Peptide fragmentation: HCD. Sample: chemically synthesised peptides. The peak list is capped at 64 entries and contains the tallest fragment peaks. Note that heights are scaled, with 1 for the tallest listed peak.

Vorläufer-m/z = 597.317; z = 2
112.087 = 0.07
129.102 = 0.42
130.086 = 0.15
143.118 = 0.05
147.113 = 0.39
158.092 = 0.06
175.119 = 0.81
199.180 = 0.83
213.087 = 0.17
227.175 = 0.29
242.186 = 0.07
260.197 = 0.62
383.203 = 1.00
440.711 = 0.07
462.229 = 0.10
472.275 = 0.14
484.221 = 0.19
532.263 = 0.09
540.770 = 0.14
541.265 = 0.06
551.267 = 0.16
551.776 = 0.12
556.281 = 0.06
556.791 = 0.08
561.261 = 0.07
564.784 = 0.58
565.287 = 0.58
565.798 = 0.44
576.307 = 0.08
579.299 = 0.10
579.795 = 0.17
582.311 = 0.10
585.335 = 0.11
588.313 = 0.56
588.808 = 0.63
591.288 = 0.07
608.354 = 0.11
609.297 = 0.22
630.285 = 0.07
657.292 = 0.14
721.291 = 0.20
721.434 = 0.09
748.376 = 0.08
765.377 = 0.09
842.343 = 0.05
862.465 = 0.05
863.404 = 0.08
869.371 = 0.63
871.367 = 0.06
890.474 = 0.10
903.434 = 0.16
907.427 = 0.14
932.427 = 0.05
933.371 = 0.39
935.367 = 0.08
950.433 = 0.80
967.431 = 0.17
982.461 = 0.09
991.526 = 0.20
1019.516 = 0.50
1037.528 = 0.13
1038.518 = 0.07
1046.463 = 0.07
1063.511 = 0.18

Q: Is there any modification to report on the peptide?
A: Negative.

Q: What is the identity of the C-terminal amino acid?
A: Arginine, i.e. R.

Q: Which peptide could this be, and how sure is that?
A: LLSDRFSAER, probability 99%

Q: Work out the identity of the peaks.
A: 383.203 = y6^2+, 199.180 = a2, 175.119 = y1, 950.433 = y8-NH3, 588.808 = precursor-NH3^2+, 588.313 = precursor-H2O^2+, 1019.516 = b9, 227.175 = b2, 609.297 = y5, 991.526 = a9, 1063.511 = y9-NH3, 540.770 = y9^2+, 585.335 = b5, 462.229 = y4, 890.474 = b8, 532.263 = y9-NH3^2+, 748.376 = y6-NH3, 863.404 = y7-NH3, 112.087 = R-NH3 immonium, 591.288 = y5-H2O, 158.092 = y1-NH3

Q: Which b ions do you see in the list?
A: b2, b5, b8 and b9.